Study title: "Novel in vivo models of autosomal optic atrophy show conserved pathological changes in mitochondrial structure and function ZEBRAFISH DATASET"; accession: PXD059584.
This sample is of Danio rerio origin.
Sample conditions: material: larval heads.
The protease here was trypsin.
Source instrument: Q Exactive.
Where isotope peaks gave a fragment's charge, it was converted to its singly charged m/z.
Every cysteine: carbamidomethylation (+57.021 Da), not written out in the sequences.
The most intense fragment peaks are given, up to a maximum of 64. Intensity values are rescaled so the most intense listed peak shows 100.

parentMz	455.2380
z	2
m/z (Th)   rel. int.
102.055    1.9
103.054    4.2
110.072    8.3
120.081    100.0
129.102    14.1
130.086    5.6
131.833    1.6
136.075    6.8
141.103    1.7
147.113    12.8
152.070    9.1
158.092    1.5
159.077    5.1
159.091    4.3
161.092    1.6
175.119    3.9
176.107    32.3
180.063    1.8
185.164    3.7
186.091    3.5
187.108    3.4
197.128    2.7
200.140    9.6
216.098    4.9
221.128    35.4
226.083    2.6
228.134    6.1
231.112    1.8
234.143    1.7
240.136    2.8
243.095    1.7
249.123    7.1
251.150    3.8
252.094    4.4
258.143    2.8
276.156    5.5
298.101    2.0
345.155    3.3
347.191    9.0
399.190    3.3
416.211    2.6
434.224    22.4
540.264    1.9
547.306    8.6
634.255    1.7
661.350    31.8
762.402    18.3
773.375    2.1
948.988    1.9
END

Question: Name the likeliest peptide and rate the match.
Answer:
  FTNISAEK (0.99)

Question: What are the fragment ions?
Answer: 102.055: imm E; 120.081: imm F; 129.102: y1-H2O; 130.086: y1-NH3; 147.113: y1; 159.077: int(SA); 200.140: int(NI-CO); 216.098: int(TN); 221.128: a2; 228.134: int(NI); 231.112: b2-H2O; 249.123: b2; 258.143: y2-H2O; 276.156: y2; 345.155: b3-H2O; 347.191: y3; 416.211: y4-H2O; 434.224: y4; 547.306: y5; 661.350: y6; 762.402: y7